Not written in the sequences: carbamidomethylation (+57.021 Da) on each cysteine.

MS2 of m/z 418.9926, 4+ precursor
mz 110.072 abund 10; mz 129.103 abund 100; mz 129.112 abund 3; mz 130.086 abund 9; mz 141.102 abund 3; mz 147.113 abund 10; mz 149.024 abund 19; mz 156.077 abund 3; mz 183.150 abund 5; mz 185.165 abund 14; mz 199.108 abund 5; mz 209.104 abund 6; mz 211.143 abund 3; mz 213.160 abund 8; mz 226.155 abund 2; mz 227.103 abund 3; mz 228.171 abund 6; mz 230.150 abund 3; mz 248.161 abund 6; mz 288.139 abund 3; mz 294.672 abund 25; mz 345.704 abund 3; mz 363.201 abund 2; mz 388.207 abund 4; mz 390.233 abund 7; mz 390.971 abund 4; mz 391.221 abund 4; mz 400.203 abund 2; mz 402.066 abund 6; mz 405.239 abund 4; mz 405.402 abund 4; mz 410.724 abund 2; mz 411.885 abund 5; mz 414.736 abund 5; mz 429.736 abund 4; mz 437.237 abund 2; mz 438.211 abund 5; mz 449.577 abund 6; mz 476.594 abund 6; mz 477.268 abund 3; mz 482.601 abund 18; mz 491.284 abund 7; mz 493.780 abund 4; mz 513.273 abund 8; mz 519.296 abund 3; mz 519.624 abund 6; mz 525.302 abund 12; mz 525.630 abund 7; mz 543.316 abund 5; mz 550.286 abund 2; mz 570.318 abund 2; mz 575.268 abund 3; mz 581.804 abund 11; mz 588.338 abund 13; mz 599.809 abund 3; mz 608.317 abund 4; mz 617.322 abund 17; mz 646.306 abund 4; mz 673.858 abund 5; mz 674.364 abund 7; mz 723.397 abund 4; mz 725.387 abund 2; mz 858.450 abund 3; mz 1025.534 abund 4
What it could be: {"VKVIAHGKDHPTAATK": "99%"}
Calculated mass: 1671.9420 Da | Precursor error: -0.4 ppm | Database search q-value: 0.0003 | Observed mass: 1671.941 Da | Specificity: one end was not made by the enzyme | Residues the ladder does not order: G7-D9
Fragment annotation:
110.07	immonium H
129.10	y(1)-H2O
130.09	y(1)-NH3
147.11	y(1)
185.17	internal VI-CO
199.11	internal PT
209.10	internal AH
211.14	b(2)-NH3
213.16	internal VI
228.17	b(2)
230.15	y(2)-H2O
248.16	y(2)
294.67	y(6) 2+
363.20	y(7) 2+
388.21	y(11) 3+
390.23	y(4)
411.89	y(12) 3+
414.74	prec-NH3 4+
438.21	internal HGKD
449.58	y(13) 3+
482.60	y(14) 3+
491.28	y(5)
513.27	y(10) 2+
525.30	y(15) 3+
543.32	b(10) 2+
581.80	y(11) 2+
588.34	y(6)
608.32	y(12)-H2O 2+
617.32	y(12) 2+
673.86	y(13) 2+
674.36	y(13) 2+ iso1
723.40	y(14) 2+
725.39	y(7)
1025.53	y(10)

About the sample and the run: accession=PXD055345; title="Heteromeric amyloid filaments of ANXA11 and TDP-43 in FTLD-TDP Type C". The origin of the sample is Homo sapiens. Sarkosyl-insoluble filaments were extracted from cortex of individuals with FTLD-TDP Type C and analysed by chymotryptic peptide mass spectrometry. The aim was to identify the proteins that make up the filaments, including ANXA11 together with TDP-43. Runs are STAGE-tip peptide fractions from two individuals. Experimental condition: material: prefrontal cortex, sarkosyl-insoluble filament extract; clinical group: FTLD-TDP type C; extract: sarkosyl-insoluble, chymotrypsin digest; fraction: 3. Peptides were generated by digestion with chymotrypsin. Instrument = Q Exactive Plus; fragmentation = HCD.